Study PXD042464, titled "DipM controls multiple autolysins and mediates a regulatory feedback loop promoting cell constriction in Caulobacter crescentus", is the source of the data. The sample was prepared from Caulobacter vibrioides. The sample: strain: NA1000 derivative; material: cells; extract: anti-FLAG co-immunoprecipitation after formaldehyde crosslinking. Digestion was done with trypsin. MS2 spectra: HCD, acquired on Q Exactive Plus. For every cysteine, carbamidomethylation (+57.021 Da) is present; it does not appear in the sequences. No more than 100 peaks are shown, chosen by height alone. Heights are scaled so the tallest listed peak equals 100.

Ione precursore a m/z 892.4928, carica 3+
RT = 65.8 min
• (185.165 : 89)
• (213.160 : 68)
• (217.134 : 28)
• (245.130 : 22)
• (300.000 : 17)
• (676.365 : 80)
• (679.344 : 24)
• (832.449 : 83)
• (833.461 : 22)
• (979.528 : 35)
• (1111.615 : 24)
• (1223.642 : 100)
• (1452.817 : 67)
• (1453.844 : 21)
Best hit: VILSTTKPGDVILDPFFGVGTTGAAAK - 60%
Fragment ions: 185.165 a2, 213.160 b2, 217.134 internal PF-CO, 245.130 internal PF, 676.365 y8, 832.449 y10, 979.528 y11, 1111.615 b11, 1223.642 y13, 1452.817 b14